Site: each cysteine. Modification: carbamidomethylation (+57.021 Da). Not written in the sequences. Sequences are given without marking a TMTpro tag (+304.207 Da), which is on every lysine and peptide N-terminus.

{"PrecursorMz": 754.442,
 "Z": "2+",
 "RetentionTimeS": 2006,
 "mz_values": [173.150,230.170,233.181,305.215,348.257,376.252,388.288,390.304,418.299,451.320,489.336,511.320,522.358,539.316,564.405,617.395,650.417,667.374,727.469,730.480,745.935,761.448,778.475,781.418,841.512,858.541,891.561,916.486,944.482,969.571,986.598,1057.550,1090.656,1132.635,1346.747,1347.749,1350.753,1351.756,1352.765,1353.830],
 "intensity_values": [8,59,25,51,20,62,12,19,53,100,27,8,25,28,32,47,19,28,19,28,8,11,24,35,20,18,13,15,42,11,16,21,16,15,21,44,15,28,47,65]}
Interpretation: AYQNYIK
Conf.: 0.99
Mods: only the fixed ones
Molecular formula: C58[13C]14H112N12[15N]4O18
Matched intensity: 43%
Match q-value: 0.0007
Organism: Homo sapiens
Assigned peaks: 305.22 -> tag ion; 348.26 -> a1; 376.25 -> b1; 451.32 -> y1; 511.32 -> a2; 539.32 -> b2; 564.41 -> y2; 667.37 -> b3; 727.47 -> y3; 745.94 -> precursor-NH3²⁺; 781.42 -> b4; 841.51 -> y4; 916.49 -> a5; 944.48 -> b5; 969.57 -> y5; 1132.64 -> y6
Probably co-isolated: LAQIQQAK (2+, m/z 754.48): 489.34 -> b2; 522.36 -> y2; 617.40 -> b3; 650.42 -> y3; 730.48 -> b4; 778.48 -> y4; 858.54 -> b5; 891.56 -> y5; 986.60 -> b6; 1090.66 -> y7

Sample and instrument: The sample was obtained from Homo sapiens. Thermal proteome profiling of 20 childhood B cell precursor acute lymphoblastic leukemia cell lines was used to detect functional proteoform groups from peptide melting curves and to link proteoform thermal stability to drug sensitivity. Each TMTpro 16-plex set combines eight heating temperatures (41–63 °C) of two cell lines and was deeply fractionated by HiRIEF before LC-MS/MS. Recorded for this sample: material: cells; health: childhood B cell precursor acute lymphoblastic leukemia; extract: soluble protein after heat treatment; fraction: 56. The proteins had been digested by trypsin. Instrument used: Q Exactive HF. Fragmentation used: HCD.